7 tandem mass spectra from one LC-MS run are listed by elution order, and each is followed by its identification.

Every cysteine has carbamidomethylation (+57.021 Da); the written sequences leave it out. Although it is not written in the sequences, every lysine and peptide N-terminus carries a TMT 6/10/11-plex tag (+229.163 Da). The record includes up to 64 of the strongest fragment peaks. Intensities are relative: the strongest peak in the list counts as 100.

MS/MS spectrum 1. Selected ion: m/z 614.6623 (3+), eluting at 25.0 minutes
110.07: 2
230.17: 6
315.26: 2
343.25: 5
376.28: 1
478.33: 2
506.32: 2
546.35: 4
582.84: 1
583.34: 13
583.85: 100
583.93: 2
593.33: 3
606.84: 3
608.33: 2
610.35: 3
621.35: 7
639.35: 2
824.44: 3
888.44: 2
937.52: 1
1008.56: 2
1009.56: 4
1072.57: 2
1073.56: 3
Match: IHQESELHSYLTR (0.90)
Fragment ions:
110.07: 2 H immonium
230.17: 6 intact tag
315.26: 2 a1
343.25: 5 b1
376.28: 1 unassigned
478.33: 2 unassigned
506.32: 2 unassigned
546.35: 4 unassigned
582.84: 1 unassigned
583.34: 13 unassigned
583.85: 100 unassigned
583.93: 2 unassigned
593.33: 3 unassigned
606.84: 3 unassigned
608.33: 2 unassigned
610.35: 3 unassigned
621.35: 7 y5-H2O
639.35: 2 y5
824.44: 3 b5
888.44: 2 unassigned
937.52: 1 unassigned
1008.56: 2 unassigned
1009.56: 4 unassigned
1072.57: 2 unassigned
1073.56: 3 unassigned

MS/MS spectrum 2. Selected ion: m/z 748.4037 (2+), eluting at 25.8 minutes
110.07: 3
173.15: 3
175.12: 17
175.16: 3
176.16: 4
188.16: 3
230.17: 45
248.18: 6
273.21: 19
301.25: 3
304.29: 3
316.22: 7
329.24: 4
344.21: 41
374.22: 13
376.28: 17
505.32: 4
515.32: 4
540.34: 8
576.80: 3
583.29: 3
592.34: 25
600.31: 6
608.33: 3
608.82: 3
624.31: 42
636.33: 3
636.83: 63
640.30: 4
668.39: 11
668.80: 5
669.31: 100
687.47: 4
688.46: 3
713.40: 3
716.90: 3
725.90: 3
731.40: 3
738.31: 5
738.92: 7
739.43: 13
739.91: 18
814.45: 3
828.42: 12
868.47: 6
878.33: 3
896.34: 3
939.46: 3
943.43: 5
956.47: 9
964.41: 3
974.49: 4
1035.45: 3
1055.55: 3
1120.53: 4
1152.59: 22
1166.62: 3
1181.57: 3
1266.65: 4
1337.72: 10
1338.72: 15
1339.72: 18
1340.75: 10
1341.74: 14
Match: NPVQCYEK (0.99)
Fragment ions:
110.07: 3 unassigned
173.15: 3 unassigned
175.12: 17 unassigned
175.16: 3 unassigned
176.16: 4 unassigned
188.16: 3 unassigned
230.17: 45 intact tag
248.18: 6 unassigned
273.21: 19 unassigned
301.25: 3 unassigned
304.29: 3 unassigned
316.22: 7 a1
329.24: 4 unassigned
344.21: 41 b1
374.22: 13 unassigned
376.28: 17 y1
505.32: 4 y2
515.32: 4 unassigned
540.34: 8 b3
576.80: 3 y7²⁺
583.29: 3 unassigned
592.34: 25 unassigned
600.31: 6 unassigned
608.33: 3 unassigned
608.82: 3 unassigned
624.31: 42 unassigned
636.33: 3 unassigned
636.83: 63 unassigned
640.30: 4 unassigned
668.39: 11 b4
668.80: 5 unassigned
669.31: 100 unassigned
687.47: 4 unassigned
688.46: 3 unassigned
713.40: 3 unassigned
716.90: 3 unassigned
725.90: 3 unassigned
731.40: 3 unassigned
738.31: 5 unassigned
738.92: 7 unassigned
739.43: 13 unassigned
739.91: 18 unassigned
814.45: 3 unassigned
828.42: 12 b5
868.47: 6 unassigned
878.33: 3 unassigned
896.34: 3 unassigned
939.46: 3 y5-NH3
943.43: 5 unassigned
956.47: 9 y5
964.41: 3 unassigned
974.49: 4 unassigned
1035.45: 3 unassigned
1055.55: 3 y6
1120.53: 4 b7
1152.59: 22 y7
1166.62: 3 unassigned
1181.57: 3 unassigned
1266.65: 4 unassigned
1337.72: 10 unassigned
1338.72: 15 unassigned
1339.72: 18 unassigned
1340.75: 10 unassigned
1341.74: 14 unassigned

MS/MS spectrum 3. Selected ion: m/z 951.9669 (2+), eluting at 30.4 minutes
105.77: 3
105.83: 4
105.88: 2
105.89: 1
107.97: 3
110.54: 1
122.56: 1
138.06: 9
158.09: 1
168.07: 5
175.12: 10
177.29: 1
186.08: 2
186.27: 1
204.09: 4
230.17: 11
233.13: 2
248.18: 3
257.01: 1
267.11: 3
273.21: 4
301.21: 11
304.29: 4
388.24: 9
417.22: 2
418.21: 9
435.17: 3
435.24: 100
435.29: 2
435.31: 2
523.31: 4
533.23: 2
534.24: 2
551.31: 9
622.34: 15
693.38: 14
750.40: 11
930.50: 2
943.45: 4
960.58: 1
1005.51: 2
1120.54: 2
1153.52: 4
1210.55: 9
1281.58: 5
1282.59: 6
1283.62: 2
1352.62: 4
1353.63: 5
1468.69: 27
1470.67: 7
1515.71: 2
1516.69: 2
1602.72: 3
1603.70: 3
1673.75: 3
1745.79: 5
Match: ASYAAGPASNYADPYR (0.99)
Fragment ions:
105.77: 3 unassigned
105.83: 4 unassigned
105.88: 2 unassigned
105.89: 1 unassigned
107.97: 3 unassigned
110.54: 1 unassigned
122.56: 1 unassigned
138.06: 9 unassigned
158.09: 1 y1-NH3
168.07: 5 unassigned
175.12: 10 y1
177.29: 1 unassigned
186.08: 2 unassigned
186.27: 1 unassigned
204.09: 4 unassigned
230.17: 11 intact tag
233.13: 2 unassigned
248.18: 3 unassigned
257.01: 1 unassigned
267.11: 3 unassigned
273.21: 4 a1
301.21: 11 b1
304.29: 4 unassigned
388.24: 9 b2
417.22: 2 y3-H2O
418.21: 9 y3-NH3
435.17: 3 unassigned
435.24: 100 y3
435.29: 2 unassigned
435.31: 2 unassigned
523.31: 4 a3
533.23: 2 y4-NH3
534.24: 2 unassigned
551.31: 9 b3
622.34: 15 b4
693.38: 14 b5
750.40: 11 b6
930.50: 2 unassigned
943.45: 4 prec-NH3²⁺
960.58: 1 unassigned
1005.51: 2 b9
1120.54: 2 unassigned
1153.52: 4 y10
1210.55: 9 y11
1281.58: 5 y12
1282.59: 6 unassigned
1283.62: 2 unassigned
1352.62: 4 y13
1353.63: 5 y13+i
1468.69: 27 b13
1470.67: 7 unassigned
1515.71: 2 y14
1516.69: 2 unassigned
1602.72: 3 y15
1603.70: 3 unassigned
1673.75: 3 unassigned
1745.79: 5 unassigned

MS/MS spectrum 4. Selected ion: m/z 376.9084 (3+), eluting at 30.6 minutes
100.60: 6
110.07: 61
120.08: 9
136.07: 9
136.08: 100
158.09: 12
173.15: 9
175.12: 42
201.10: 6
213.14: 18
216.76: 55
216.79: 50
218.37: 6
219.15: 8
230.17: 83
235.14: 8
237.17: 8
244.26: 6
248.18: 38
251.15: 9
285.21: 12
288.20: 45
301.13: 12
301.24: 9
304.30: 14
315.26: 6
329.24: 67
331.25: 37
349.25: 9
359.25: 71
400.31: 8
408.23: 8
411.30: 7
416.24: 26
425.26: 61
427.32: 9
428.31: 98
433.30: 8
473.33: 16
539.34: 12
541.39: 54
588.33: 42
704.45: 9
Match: VVIYHLR (0.99)
Fragment ions:
100.60: 6 unassigned
110.07: 61 H immonium
120.08: 9 unassigned
136.07: 9 unassigned
136.08: 100 Y immonium
158.09: 12 y1-NH3
173.15: 9 unassigned
175.12: 42 y1
201.10: 6 unassigned
213.14: 18 y3²⁺
216.76: 55 unassigned
216.79: 50 unassigned
218.37: 6 unassigned
219.15: 8 unassigned
230.17: 83 intact tag
235.14: 8 unassigned
237.17: 8 unassigned
244.26: 6 unassigned
248.18: 38 unassigned
251.15: 9 internal-HL
285.21: 12 unassigned
288.20: 45 y2
301.13: 12 internal-YH
301.24: 9 a1
304.30: 14 unassigned
315.26: 6 unassigned
329.24: 67 b1
331.25: 37 unassigned
349.25: 9 unassigned
359.25: 71 unassigned
400.31: 8 a2
408.23: 8 unassigned
411.30: 7 unassigned
416.24: 26 unassigned
425.26: 61 y3
427.32: 9 unassigned
428.31: 98 b2
433.30: 8 unassigned
473.33: 16 unassigned
539.34: 12 unassigned
541.39: 54 b3
588.33: 42 y4
704.45: 9 b4

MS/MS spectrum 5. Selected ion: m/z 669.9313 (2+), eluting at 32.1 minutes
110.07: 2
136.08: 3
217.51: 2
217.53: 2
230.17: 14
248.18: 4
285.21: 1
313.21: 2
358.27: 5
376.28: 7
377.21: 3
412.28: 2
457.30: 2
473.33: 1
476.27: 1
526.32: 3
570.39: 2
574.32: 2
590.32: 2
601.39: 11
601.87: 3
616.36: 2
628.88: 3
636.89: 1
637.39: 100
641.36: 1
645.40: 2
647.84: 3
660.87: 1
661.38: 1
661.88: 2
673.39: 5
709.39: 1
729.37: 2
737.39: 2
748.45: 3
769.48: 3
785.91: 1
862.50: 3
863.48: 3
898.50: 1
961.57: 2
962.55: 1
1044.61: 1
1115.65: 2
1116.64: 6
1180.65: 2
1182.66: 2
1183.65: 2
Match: VQIPPAQK (0.90)
Fragment ions:
110.07: 2 unassigned
136.08: 3 unassigned
217.51: 2 unassigned
217.53: 2 unassigned
230.17: 14 intact tag
248.18: 4 unassigned
285.21: 1 unassigned
313.21: 2 unassigned
358.27: 5 y1-H2O
376.28: 7 y1
377.21: 3 unassigned
412.28: 2 unassigned
457.30: 2 b2
473.33: 1 unassigned
476.27: 1 unassigned
526.32: 3 unassigned
570.39: 2 b3
574.32: 2 unassigned
590.32: 2 unassigned
601.39: 11 unassigned
601.87: 3 unassigned
616.36: 2 unassigned
628.88: 3 unassigned
636.89: 1 unassigned
637.39: 100 unassigned
641.36: 1 unassigned
645.40: 2 unassigned
647.84: 3 unassigned
660.87: 1 unassigned
661.38: 1 unassigned
661.88: 2 unassigned
673.39: 5 unassigned
709.39: 1 unassigned
729.37: 2 unassigned
737.39: 2 unassigned
748.45: 3 unassigned
769.48: 3 y5
785.91: 1 unassigned
862.50: 3 unassigned
863.48: 3 unassigned
898.50: 1 unassigned
961.57: 2 unassigned
962.55: 1 unassigned
1044.61: 1 unassigned
1115.65: 2 unassigned
1116.64: 6 unassigned
1180.65: 2 unassigned
1182.66: 2 unassigned
1183.65: 2 unassigned
Likely interfering peptide: M(+15.99)VNFPQK (2+, m/z 669.39): 476.27 = b2; 590.32 = b3; 601.39 = y3; 737.39 = b4; 748.45 = y4; 862.50 = y5; 961.57 = y6

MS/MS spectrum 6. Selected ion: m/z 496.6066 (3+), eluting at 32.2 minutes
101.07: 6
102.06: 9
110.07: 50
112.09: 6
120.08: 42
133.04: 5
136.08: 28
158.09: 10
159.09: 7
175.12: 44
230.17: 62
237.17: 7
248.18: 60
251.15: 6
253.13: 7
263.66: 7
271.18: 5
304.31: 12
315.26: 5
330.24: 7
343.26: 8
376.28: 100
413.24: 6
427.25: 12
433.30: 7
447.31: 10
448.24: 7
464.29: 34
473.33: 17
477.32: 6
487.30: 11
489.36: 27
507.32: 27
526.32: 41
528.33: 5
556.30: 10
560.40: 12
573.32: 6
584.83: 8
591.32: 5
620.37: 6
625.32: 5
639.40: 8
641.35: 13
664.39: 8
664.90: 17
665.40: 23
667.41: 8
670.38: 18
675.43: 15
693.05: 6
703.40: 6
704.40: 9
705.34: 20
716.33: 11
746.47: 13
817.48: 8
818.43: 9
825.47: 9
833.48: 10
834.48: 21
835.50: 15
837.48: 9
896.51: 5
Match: M(+15.99)AQELYMK (0.99)
Fragment ions:
101.07: 6 Q immonium
102.06: 9 E immonium
110.07: 50 unassigned
112.09: 6 unassigned
120.08: 42 unassigned
133.04: 5 unassigned
136.08: 28 Y immonium
158.09: 10 unassigned
159.09: 7 unassigned
175.12: 44 unassigned
230.17: 62 intact tag
237.17: 7 unassigned
248.18: 60 unassigned
251.15: 6 unassigned
253.13: 7 unassigned
263.66: 7 unassigned
271.18: 5 unassigned
304.31: 12 unassigned
315.26: 5 unassigned
330.24: 7 unassigned
343.26: 8 unassigned
376.28: 100 y1
413.24: 6 unassigned
427.25: 12 unassigned
433.30: 7 unassigned
447.31: 10 unassigned
448.24: 7 b2
464.29: 34 unassigned
473.33: 17 unassigned
477.32: 6 unassigned
487.30: 11 unassigned
489.36: 27 unassigned
507.32: 27 y2
526.32: 41 unassigned
528.33: 5 unassigned
556.30: 10 unassigned
560.40: 12 unassigned
573.32: 6 unassigned
584.83: 8 unassigned
591.32: 5 unassigned
620.37: 6 unassigned
625.32: 5 unassigned
639.40: 8 unassigned
641.35: 13 b4-CH4SO
664.39: 8 unassigned
664.90: 17 unassigned
665.40: 23 unassigned
667.41: 8 unassigned
670.38: 18 y3
675.43: 15 unassigned
693.05: 6 unassigned
703.40: 6 unassigned
704.40: 9 unassigned
705.34: 20 b4
716.33: 11 unassigned
746.47: 13 unassigned
817.48: 8 unassigned
818.43: 9 b5
825.47: 9 unassigned
833.48: 10 unassigned
834.48: 21 unassigned
835.50: 15 unassigned
837.48: 9 unassigned
896.51: 5 unassigned

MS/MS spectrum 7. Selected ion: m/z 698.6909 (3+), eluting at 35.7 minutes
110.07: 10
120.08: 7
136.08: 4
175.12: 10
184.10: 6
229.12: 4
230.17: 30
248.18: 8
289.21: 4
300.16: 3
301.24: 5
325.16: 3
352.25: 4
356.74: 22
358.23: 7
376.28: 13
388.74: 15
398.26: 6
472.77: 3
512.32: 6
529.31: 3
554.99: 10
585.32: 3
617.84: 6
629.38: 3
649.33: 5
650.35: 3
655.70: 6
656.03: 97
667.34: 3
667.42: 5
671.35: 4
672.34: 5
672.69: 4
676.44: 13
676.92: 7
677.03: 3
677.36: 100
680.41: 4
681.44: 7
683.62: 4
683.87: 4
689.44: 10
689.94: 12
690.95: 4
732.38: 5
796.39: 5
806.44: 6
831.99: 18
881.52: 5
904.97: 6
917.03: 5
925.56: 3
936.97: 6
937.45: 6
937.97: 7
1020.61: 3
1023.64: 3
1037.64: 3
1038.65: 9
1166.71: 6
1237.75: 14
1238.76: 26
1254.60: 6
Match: SM(+15.99)QGFPFYDKPM(+15.99)R (0.90)
Fragment ions:
110.07: 10 unassigned
120.08: 7 F immonium
136.08: 4 Y immonium
175.12: 10 y1
184.10: 6 unassigned
229.12: 4 unassigned
230.17: 30 intact tag
248.18: 8 unassigned
289.21: 4 a1
300.16: 3 unassigned
301.24: 5 unassigned
325.16: 3 unassigned
352.25: 4 unassigned
356.74: 22 y4-CH4SO²⁺
358.23: 7 unassigned
376.28: 13 unassigned
388.74: 15 y4²⁺
398.26: 6 unassigned
472.77: 3 unassigned
512.32: 6 unassigned
529.31: 3 unassigned
554.99: 10 unassigned
585.32: 3 unassigned
617.84: 6 unassigned
629.38: 3 unassigned
649.33: 5 b4
650.35: 3 unassigned
655.70: 6 unassigned
656.03: 97 unassigned
667.34: 3 unassigned
667.42: 5 unassigned
671.35: 4 unassigned
672.34: 5 unassigned
672.69: 4 unassigned
676.44: 13 unassigned
676.92: 7 unassigned
677.03: 3 unassigned
677.36: 100 prec-CH4SO³⁺
680.41: 4 unassigned
681.44: 7 unassigned
683.62: 4 unassigned
683.87: 4 unassigned
689.44: 10 unassigned
689.94: 12 unassigned
690.95: 4 unassigned
732.38: 5 unassigned
796.39: 5 b5
806.44: 6 unassigned
831.99: 18 unassigned
881.52: 5 unassigned
904.97: 6 unassigned
917.03: 5 unassigned
925.56: 3 unassigned
936.97: 6 unassigned
937.45: 6 unassigned
937.97: 7 unassigned
1020.61: 3 unassigned
1023.64: 3 unassigned
1037.64: 3 unassigned
1038.65: 9 unassigned
1166.71: 6 unassigned
1237.75: 14 unassigned
1238.76: 26 unassigned
1254.60: 6 b9-CH4SO

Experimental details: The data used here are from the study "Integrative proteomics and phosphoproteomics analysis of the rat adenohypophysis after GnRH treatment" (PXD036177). The sample derives from Rattus norvegicus. The sample: material: adenohypophysis; multiplexed conditions: negative control and GnRH (gonadorelin) treated. Digestion enzyme: trypsin. MS2 spectra: HCD, acquired on Q Exactive HF.